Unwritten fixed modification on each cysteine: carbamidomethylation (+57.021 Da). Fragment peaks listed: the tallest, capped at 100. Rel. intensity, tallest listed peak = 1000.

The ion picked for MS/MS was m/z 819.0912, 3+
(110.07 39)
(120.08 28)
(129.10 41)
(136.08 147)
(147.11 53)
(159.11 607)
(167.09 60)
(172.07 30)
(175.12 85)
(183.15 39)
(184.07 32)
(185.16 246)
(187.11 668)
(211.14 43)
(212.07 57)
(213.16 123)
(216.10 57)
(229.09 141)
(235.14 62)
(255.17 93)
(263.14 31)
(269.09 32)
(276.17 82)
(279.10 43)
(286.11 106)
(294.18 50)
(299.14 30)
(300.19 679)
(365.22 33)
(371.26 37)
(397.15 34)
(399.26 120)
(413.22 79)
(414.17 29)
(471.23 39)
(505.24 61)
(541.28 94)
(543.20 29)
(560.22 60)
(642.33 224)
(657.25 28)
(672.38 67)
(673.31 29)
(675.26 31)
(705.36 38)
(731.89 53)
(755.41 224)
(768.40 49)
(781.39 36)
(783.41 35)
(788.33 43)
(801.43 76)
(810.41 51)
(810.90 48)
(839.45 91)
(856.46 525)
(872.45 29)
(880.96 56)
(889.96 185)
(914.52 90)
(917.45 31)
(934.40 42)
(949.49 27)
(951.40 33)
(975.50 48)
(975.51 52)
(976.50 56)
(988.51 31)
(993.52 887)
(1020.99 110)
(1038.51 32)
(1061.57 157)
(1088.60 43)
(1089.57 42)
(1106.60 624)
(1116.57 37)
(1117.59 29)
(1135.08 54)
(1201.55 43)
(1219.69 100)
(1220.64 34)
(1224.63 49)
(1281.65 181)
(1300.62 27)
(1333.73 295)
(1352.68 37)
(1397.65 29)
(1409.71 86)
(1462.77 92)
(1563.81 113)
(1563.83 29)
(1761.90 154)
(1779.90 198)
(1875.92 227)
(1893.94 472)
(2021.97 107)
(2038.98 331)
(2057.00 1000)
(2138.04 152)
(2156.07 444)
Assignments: 175.12 y1, 276.17 y2, 413.22 y3, 541.28 y4, 642.33 y5, 755.41 y6, 856.46 y7, 993.52 y8, 1106.60 y9, 1219.69 y10, 1333.73 y11, 731.89 y12++, 1563.83 y13, 889.96 y15++, 1893.94 y16, 2057.00 y17, 2156.07 y18, 1135.08 y19++, 187.11 b2, 300.19 b3, 399.26 b4, 975.51 y8-H2O, 976.50 y8-NH3, 1088.60 y9-H2O, 1089.57 y9-NH3, 1761.90 y15-NH3, 880.96 y15-H2O++, 1875.92 y16-H2O, 2038.98 y17-H2O, 2138.04 y18-H2O, 159.11 a2, 371.26 a4, 185.16 int VI-CO, 213.16 int VI, 216.10 int TN, 235.14 int VY-CO, 263.14 int VY, 279.10 int YD, 110.07 immonium H, 136.08 immonium Y
Leading candidate: SVIVYDTNTENILHTLTQHTR [almost certain]
PTMs: none | Mass error: +0.6 ppm | Bond coverage: 18 of 20 | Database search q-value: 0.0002 | Observed mass: 2454.252 Da | Order not fixed by the main ion series: S1-V2, T7-N8

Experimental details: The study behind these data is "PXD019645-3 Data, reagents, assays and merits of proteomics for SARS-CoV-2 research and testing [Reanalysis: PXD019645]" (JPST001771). Conditions of this sample: material: cells. Protein digestion was performed with trypsin. For these measurements the instrument was Orbitrap Fusion Lumos.